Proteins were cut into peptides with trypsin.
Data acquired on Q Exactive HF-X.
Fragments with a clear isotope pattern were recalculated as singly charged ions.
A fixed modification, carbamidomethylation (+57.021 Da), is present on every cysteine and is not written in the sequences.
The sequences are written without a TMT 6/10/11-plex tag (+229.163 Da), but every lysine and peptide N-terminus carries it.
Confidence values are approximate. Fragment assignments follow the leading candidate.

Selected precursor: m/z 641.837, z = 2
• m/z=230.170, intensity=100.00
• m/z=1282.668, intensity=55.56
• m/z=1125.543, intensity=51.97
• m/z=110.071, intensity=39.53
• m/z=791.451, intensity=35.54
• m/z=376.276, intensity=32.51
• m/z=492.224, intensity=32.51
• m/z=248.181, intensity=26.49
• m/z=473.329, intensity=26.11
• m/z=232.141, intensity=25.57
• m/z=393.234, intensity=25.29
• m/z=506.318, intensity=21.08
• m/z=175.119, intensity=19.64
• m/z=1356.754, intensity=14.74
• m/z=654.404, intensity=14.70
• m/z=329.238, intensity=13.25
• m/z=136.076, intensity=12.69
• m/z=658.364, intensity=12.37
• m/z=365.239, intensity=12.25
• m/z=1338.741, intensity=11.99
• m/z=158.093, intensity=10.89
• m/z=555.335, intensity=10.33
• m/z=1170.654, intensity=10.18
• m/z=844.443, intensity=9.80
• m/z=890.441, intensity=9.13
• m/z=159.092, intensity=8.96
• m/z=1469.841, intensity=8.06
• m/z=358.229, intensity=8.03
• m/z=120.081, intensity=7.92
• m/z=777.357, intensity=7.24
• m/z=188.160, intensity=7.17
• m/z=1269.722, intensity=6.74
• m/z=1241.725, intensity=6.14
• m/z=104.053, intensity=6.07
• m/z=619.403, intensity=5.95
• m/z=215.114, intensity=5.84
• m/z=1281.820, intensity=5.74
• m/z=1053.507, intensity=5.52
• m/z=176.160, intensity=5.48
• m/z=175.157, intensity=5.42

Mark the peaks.
175.12 -> y1 +R | 232.14 -> y2 +G | 492.22 -> y4 +ME | 777.36 -> y7 +LGD | 890.44 -> y8 +L | 393.23 -> b1 +Y | 506.32 -> b2 +L | 619.40 -> b3 +L | 791.45 -> b5 +GD | 158.09 -> y1-NH3 | 215.11 -> y2-NH3 | 365.24 -> a1 | 1282.67 -> p | 104.05 -> imm(M) | 136.08 -> imm(Y) | 230.17 -> tag ion

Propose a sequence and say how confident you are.
YLLGDMEGR
How sure: 99%

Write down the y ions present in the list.
y1, y2, y4, y7 and y8.

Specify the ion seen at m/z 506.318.
m/z 506.318 is assigned as b2, that is, the first 2 residues (YL), charge 1+.

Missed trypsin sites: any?
Zero.